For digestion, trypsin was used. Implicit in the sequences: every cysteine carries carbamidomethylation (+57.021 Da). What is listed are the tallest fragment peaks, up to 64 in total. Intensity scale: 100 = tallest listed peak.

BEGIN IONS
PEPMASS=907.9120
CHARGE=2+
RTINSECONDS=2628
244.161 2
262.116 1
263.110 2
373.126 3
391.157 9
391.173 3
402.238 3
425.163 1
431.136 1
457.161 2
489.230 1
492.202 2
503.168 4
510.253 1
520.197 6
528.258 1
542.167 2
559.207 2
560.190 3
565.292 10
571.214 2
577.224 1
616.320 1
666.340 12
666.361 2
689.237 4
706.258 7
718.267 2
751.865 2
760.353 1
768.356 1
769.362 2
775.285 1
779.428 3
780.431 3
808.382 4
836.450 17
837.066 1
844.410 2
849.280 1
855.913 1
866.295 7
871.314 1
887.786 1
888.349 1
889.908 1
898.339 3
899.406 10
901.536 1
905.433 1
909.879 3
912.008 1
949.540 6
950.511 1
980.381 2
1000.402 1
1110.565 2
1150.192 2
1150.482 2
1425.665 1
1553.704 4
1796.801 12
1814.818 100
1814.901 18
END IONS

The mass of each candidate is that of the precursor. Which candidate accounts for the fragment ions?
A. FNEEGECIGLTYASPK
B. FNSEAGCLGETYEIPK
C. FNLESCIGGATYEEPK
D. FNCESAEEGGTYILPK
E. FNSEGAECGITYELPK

Chosen: A (FNEEGECIGLTYASPK). b and y ions matched in the spectrum: 14 for A, 3 for B, 3 for C, 3 for D and 3 for E.

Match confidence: 0.99
Peak identities: y2+ at 244.161, b2+ at 262.116, b3+ at 391.157, y4+ at 402.238, a4+ at 492.202, b4-NH3+ at 503.168, b4+ at 520.197, b5-H2O+ at 559.207, b5-NH3+ at 560.190, y5+ at 565.292, b5+ at 577.224, y6+ at 666.340, b6-NH3+ at 689.237, b6+ at 706.258, y14-H2O++ at 768.356, y7+ at 779.428, y8+ at 836.450, b7-NH3+ at 849.280, b7+ at 866.295, p-NH3++ at 899.406, y9+ at 949.540, y14+ at 1553.704, p+ at 1814.818